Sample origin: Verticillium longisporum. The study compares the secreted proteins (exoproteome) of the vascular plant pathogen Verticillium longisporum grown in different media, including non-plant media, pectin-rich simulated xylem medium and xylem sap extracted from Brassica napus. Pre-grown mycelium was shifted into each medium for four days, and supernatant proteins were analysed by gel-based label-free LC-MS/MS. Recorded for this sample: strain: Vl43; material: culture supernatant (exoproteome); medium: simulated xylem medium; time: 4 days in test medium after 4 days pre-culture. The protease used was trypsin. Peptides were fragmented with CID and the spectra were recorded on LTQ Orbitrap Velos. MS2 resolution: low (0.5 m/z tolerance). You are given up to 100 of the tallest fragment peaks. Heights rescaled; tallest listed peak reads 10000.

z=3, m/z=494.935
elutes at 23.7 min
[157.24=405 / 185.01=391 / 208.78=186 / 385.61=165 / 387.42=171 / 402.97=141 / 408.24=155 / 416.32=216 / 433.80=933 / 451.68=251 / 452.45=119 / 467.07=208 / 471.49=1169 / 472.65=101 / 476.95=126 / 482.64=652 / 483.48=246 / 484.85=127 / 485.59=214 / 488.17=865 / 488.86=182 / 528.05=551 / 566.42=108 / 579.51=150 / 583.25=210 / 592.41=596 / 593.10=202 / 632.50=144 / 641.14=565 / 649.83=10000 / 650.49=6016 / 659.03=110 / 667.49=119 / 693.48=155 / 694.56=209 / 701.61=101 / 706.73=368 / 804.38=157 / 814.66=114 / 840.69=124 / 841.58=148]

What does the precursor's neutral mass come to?
1481.783 Da, which is the difference m/z − 1.00728 multiplied by 3.

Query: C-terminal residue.
R (arginine).

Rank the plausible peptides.
AIDEIHATTDIKR (99%)

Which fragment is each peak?
185.01 [b2], 416.32 [y3], 433.80 [y11³⁺], 471.49 [y8²⁺ or y12³⁺], 528.05 [y9²⁺], 583.25 [y10-H2O²⁺], 592.41 [y10²⁺], 649.83 [y11²⁺]

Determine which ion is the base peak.
m/z 649.83 is y11²⁺: the last 11 residues (DEIHATTDIKR), charge 2+.

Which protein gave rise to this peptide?
5'-Nucleotidase C-terminal domain-containing protein (BN1708_000888, A0A0G4M8B5), residues 215 to 227; it is shared, with other genes numbering 6.

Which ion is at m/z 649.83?
m/z 649.83 corresponds to y11²⁺, i.e. the last 11 residues (DEIHATTDIKR), charge 2+.

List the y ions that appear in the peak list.
y3, y9, y10 and y11.